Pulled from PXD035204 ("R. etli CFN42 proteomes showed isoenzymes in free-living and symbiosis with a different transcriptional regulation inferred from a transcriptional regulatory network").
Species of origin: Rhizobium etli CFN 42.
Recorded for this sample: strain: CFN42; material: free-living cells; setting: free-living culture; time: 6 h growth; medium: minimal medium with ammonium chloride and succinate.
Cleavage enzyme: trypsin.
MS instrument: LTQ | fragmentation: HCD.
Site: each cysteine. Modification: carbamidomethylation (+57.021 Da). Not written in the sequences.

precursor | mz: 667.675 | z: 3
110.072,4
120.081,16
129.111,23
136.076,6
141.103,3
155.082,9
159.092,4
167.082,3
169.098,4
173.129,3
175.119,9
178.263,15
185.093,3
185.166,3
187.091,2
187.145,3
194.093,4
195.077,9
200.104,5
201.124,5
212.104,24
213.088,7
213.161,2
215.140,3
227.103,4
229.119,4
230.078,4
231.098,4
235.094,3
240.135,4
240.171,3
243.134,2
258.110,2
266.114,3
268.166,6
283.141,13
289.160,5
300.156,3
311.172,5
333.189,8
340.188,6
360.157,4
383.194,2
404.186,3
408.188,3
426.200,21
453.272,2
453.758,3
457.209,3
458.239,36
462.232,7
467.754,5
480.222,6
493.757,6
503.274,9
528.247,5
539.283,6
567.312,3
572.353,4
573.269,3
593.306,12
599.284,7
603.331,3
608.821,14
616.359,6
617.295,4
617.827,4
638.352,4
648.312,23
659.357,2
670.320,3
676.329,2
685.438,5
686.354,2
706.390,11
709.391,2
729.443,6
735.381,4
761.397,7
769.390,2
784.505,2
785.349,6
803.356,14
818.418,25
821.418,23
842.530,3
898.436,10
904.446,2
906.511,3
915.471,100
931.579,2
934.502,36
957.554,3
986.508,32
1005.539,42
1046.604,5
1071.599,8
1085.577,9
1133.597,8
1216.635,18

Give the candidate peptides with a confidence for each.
{"ETFPAAADLVAPGIWEGTR": "99%"}

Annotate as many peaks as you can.
120.081  Imm-F
141.103  int. PA-28
155.082  int. PG
159.092  Imm-W
169.098  int. PA
175.119  y1
185.166  int. LV-28
201.124  int. DL-28
213.088  b2-18
213.161  int. LV
229.119  int. DL
231.098  b2
240.135  int. PAA
258.110  int. AAD
268.166  int. VAP
300.156  int. ADL
311.172  int. PAAA
333.189  y3
360.157  b3-18
426.200  int. PAAAD
457.209  b4-18
458.239  y8^2+
462.232  y4
493.757  y9^2+
528.247  b5-18
539.283  int. PAAADL
599.284  b6-18
617.295  b6
648.312  y5
670.320  b7-18
761.397  y6
785.349  b8-18
803.356  b8
818.418  y7
898.436  b9-18
915.471  y8
986.508  y9
1085.577  y10

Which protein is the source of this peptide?
Acyl-homoserine-lactone synthase (cinI, Q2K652), residues 86 to 104.